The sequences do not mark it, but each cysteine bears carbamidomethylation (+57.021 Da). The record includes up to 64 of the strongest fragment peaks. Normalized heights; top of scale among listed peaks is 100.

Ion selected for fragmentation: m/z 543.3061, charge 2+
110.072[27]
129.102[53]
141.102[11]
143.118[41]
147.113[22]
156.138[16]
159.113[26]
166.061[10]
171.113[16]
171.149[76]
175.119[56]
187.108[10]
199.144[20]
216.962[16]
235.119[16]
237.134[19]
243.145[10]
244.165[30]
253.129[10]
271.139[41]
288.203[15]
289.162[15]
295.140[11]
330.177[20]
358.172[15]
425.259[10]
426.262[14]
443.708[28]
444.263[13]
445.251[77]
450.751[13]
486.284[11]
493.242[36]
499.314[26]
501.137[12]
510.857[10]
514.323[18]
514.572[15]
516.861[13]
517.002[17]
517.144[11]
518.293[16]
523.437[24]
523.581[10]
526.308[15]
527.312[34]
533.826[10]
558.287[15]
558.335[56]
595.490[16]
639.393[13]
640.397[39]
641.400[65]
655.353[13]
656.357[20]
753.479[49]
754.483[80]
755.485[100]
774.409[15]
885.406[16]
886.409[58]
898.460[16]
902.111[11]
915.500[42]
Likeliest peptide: AVDK(gg)IGVNR
Match probability: 99%
PTMs: a diglycine remnant of ubiquitin on K4 | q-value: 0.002 | Source protein: homocitrate synthase (A0A0F7SHU4) | Position in protein: 223-231 | Organism: Phaffia rhodozyma | Observed mass: 1084.598 Da | Order not fixed by the main ion series: A1-V2, D3-K4, G6-V7
Assignments: 143.118 [a2], 171.113 [b2], 175.119 [y1], 289.162 [y2], 445.251 [y4], 558.335 [y5], 915.500 [y7]

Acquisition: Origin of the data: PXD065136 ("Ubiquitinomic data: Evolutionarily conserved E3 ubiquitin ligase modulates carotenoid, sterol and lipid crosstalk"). This one is from Phaffia rhodozyma. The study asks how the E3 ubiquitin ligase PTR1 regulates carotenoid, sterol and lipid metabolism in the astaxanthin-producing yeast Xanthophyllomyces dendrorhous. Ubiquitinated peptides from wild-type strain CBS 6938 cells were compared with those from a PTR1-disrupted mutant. Conditions of this sample: strain: CBS 6938; material: cells; time: 12 h culture; extract: K-ε-GG ubiquitin remnant peptide enrichment. Enzymatic digestion was performed using trypsin. The measurements used Q Exactive HF-X as the mass spectrometer and HCD for fragmentation.